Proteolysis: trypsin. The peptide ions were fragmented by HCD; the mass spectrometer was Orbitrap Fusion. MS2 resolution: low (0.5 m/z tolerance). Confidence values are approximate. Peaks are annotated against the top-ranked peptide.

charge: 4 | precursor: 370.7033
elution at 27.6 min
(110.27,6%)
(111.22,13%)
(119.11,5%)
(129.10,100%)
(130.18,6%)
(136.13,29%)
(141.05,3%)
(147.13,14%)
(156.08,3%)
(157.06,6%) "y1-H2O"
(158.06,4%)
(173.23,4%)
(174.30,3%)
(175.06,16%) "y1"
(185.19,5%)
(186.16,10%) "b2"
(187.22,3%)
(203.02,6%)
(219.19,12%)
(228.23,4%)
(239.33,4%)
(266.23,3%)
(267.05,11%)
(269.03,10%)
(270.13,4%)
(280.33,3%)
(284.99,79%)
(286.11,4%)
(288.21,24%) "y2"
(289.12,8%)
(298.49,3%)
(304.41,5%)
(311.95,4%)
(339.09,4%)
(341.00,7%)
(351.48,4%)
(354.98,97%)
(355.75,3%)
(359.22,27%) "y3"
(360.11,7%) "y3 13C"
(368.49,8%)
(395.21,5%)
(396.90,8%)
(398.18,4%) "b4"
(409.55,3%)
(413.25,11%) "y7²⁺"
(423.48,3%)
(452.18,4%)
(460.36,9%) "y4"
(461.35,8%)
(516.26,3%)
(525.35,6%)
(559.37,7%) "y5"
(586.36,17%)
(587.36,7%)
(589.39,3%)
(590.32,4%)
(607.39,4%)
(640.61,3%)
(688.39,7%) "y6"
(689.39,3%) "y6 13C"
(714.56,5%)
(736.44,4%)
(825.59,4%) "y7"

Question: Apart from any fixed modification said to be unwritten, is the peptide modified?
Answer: Negative.

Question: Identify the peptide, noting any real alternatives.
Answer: GKPDGSLHEVTALR, probability 99%

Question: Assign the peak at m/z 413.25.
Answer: Peak at m/z 413.25, assigned y7²⁺: the last 7 residues (HEVTALR), charge 2+.

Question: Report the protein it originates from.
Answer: Acetyl-CoA C-acetyltransferase (KEC54_17890, A0AAX3WCM6), residues 17 to 30; it is shared, with other genes numbering 1.

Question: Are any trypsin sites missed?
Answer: None were missed.